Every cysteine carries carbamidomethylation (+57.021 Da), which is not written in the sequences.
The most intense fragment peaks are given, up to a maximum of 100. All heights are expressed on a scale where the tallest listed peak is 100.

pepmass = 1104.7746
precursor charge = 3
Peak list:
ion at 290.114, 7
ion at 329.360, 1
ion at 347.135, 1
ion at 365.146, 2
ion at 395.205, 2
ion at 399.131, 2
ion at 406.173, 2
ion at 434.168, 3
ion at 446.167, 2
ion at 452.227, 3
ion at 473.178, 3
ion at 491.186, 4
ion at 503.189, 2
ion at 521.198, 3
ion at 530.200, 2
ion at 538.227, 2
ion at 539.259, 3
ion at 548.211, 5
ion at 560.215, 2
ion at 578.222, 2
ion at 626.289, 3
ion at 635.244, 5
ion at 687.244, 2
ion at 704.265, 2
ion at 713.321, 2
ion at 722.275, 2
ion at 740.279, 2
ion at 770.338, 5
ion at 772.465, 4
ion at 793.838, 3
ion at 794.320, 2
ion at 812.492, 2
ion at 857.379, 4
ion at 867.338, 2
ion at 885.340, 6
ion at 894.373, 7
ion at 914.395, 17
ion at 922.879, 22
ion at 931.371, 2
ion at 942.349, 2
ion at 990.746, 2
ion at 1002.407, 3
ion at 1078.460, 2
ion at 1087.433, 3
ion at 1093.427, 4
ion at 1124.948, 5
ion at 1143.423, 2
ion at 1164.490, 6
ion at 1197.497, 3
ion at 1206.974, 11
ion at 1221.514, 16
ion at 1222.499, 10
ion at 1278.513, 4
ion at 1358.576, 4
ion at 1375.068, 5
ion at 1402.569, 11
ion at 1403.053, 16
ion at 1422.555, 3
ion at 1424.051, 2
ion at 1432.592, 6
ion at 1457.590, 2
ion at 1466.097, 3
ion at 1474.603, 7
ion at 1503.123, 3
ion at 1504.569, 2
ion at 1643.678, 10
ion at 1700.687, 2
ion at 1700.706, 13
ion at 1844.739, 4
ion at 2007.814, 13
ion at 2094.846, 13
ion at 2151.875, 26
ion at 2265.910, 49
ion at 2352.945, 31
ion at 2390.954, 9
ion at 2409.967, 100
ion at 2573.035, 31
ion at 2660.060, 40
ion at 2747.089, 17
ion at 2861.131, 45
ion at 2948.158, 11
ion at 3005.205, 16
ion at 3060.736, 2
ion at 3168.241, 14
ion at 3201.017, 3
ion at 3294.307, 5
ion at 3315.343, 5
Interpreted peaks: 290.114 (b3-H2O) | 347.135 (b4-H2O) | 365.146 (b4) | 395.205 (y3) | 434.168 (b5-H2O) | 452.227 (y4) | 491.186 (b6-H2O) | 539.259 (y5) | 548.211 (b7-H2O) | 626.289 (y6) | 635.244 (b8-H2O) | 713.321 (y7) | 722.275 (b9-H2O) | 740.279 (b9) | 770.338 (y8) | 793.838 (y18²⁺) | 857.379 (y9) | 885.340 (b10-H2O) | 894.373 (y21²⁺) | 914.395 (y10) | 922.879 (y22²⁺) | 942.349 (b11-H2O) | 1002.407 (y36³⁺) | 1124.948 (y27-NH3²⁺) | 1143.423 (b14-H2O) | 1164.490 (y12) | 1221.514 (y13) | 1278.513 (y30-NH3²⁺) | 1358.576 (y14) | 1402.569 (y33²⁺) | 1422.555 (y34-NH3²⁺) | 1466.097 (y35-NH3²⁺) | 1474.603 (y35²⁺) | 1503.123 (y36²⁺) | 1643.678 (y19) | 1700.706 (y20) | 1844.739 (y22) | 2007.814 (y23) | 2094.846 (y24) | 2151.875 (y25) | 2265.910 (y27) | 2352.945 (y28) | 2409.967 (y29) | 2573.035 (y30) | 2660.060 (y31) | 2747.089 (y32) | 2861.131 (b35) | 2948.158 (y35) | 3005.205 (y36) | 3168.241 (y37)
Candidate: GSYGSGGSSYGSGGGSYGSGGGGGGHGSYGSGSSSGGYR
Confidence: 99%
Elemental formula: C133H186N44O57
Theoretical neutral mass: 3311.3008 Da
Precursor error: +0.3 ppm
Bond coverage: 29 of 38
Protein's organism: Homo sapiens
Neutral mass: 3311.302 Da

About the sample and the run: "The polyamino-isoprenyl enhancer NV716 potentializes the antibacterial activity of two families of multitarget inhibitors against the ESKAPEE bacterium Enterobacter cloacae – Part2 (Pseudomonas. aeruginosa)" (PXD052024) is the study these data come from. The material is from Pseudomonas aeruginosa BWHPSA046. Conditions of this sample: strain: PAO1; material: total cell lysate; extract: streptavidin enrichment of desthiobiotin-clicked proteins. The sample was digested using trypsin. The experiment used Q Exactive Plus as its mass spectrometer. The peak lists were processed by MaxQuant, which moves fragments of known charge to their 1+ m/z.